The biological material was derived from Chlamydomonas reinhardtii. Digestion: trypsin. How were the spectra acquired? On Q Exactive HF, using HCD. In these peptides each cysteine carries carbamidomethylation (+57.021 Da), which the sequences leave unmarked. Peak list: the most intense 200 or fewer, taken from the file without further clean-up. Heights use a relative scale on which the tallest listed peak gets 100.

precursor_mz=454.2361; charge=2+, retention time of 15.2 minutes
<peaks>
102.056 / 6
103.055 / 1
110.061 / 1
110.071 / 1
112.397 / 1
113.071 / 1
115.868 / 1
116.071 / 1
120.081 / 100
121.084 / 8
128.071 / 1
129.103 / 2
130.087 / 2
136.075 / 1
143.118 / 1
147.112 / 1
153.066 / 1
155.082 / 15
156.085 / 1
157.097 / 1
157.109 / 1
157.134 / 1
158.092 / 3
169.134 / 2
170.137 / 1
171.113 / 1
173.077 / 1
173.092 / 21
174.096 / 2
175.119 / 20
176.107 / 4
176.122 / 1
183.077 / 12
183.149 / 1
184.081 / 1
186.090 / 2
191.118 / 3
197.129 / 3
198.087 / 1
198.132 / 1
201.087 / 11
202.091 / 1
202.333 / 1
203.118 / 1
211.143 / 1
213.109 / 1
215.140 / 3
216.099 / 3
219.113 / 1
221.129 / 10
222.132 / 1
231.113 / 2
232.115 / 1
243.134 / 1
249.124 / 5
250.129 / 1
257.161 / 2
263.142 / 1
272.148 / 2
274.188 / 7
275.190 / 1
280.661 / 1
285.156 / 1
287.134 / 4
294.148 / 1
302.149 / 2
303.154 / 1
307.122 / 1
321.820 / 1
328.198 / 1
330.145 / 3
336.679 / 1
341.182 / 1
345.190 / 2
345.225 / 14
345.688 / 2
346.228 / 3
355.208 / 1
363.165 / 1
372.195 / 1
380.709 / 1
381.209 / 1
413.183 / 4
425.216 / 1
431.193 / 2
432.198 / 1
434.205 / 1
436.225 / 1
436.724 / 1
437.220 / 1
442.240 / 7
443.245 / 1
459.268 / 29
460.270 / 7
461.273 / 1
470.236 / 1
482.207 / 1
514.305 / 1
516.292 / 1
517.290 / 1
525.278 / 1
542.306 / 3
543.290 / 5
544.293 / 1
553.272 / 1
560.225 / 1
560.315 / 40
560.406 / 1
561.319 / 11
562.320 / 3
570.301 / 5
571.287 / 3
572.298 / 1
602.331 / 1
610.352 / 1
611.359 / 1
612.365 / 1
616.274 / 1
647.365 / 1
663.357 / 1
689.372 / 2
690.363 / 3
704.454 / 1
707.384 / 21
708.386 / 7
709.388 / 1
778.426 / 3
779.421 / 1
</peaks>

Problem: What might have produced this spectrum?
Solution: EAFTNAVR
Estimated probability: 0.99

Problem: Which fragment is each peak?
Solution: 102.056 is a1, 120.081 is imm. F, 121.084 is imm. F iso1, 143.118 is internal AV-CO, 157.109 is y1-H2O, 158.092 is y1-NH3, 171.113 is internal AV, 173.092 is a2, 174.096 is a2 iso1, 175.119 is y1, 176.122 is y1 iso1, 183.077 is b2-H2O, 184.081 is b2-H2O iso1, 191.118 is internal AF-CO, 198.087 is internal TN-H2O, 201.087 is b2, 202.091 is b2 iso1, 216.099 is internal TN, 219.113 is internal AF, 221.129 is internal FT-CO, 222.132 is internal FT-CO iso1, 231.113 is internal FT-H2O, 232.115 is internal FT-H2O iso1, 249.124 is internal FT, 250.129 is internal FT iso1, 257.161 is y2-NH3, 272.148 is y5-NH3²⁺, 274.188 is y2, 275.190 is y2 iso1, 280.661 is y5²⁺, 285.156 is internal NAV, 287.134 is internal TNA, 328.198 is y3-NH3, 330.145 is b3-H2O, 345.190 is y6-H2O²⁺, 345.225 is y3, 346.228 is y3 iso1, 363.165 is internal FTN, 380.709 is y7-H2O²⁺, 381.209 is y7-H2O²⁺ iso1, 431.193 is b4-H2O, 432.198 is b4-H2O iso1, 434.205 is internal AFTN, 442.240 is y4-NH3, 443.245 is y4-NH3 iso1, 459.268 is y4, 460.270 is y4 iso1, 461.273 is y4 iso2, 542.306 is y5-H2O, 543.290 is y5-NH3, 544.293 is y5-NH3 iso1, 560.315 is y5, 561.319 is y5 iso1, 562.320 is y5 iso2, 616.274 is b6-H2O, 689.372 is y6-H2O, 690.363 is y6-NH3, 707.384 is y6, 708.386 is y6 iso1, 709.388 is y6 iso2, 778.426 is y7

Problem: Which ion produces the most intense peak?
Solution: m/z 120.081 represents imm. F, namely the immonium ion of phenylalanine.

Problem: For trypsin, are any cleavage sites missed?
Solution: No missed cleavages.